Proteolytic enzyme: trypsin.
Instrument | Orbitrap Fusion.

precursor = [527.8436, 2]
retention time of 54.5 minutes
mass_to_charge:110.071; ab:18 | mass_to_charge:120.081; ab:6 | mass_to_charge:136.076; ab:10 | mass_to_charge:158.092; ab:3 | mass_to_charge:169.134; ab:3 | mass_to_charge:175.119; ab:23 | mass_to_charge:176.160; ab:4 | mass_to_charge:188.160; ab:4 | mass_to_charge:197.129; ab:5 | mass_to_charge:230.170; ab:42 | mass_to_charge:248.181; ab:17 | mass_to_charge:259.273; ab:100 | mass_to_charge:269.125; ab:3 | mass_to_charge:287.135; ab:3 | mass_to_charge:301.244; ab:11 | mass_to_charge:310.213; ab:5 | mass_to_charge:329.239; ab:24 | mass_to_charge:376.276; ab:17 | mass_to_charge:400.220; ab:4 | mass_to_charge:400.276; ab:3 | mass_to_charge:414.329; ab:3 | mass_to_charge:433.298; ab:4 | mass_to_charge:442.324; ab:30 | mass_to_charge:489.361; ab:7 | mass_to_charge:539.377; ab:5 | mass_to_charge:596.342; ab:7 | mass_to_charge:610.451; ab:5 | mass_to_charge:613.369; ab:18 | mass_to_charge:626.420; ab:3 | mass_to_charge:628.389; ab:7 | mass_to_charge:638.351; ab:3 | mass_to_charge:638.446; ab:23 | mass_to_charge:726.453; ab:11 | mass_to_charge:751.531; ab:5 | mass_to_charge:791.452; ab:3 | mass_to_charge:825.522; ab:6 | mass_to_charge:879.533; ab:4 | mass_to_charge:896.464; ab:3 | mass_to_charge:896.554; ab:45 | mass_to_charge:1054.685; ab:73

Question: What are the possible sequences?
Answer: [+229.1629]-VIPVIER 99%

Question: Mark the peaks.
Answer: 1054.685 precursor, 230.170 tag ion, 442.324 b2, 329.239 b1, 638.446 b4, 175.119 y1, 613.369 y5, 301.244 a1, 726.453 y6, 596.342 y5-NH3, 610.451 a4, 751.531 b5, 310.213 internal IPV, 539.377 b3, 400.220 y3-NH3, 287.135 y2-NH3, 158.092 y1-NH3, 414.329 a2